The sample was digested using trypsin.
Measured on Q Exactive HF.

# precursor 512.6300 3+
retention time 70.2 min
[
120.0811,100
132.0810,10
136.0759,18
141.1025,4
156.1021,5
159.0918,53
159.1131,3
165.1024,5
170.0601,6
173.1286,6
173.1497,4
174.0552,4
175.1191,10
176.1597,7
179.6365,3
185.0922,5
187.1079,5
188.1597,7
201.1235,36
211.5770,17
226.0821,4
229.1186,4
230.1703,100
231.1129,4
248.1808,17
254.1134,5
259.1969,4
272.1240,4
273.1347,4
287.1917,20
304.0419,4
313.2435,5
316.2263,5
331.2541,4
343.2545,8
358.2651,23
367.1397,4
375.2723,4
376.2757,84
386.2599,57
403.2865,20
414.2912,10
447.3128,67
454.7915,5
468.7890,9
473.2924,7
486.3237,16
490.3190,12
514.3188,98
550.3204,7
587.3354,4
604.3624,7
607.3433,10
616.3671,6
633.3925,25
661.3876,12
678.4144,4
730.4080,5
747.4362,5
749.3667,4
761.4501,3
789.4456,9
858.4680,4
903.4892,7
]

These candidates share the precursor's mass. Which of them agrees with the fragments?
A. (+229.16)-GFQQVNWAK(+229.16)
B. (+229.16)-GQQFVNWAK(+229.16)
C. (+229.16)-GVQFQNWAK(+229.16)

Candidate C: (+229.16)-GVQFQNWAK(+229.16).

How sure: 0.99
Peaks accounted for:
120.0811  immonium F
159.0918  immonium W
230.1703  cleaved tag
259.1969  a1
287.1917  b1
358.2651  a2
376.2757  y1
386.2599  b2
447.3128  y2
486.3237  a3
514.3188  b3
616.3671  y3-NH3
633.3925  y3
661.3876  b4
730.4080  y4-NH3
747.4362  y4
761.4501  a5
789.4456  b5
858.4680  y5-NH3
903.4892  b6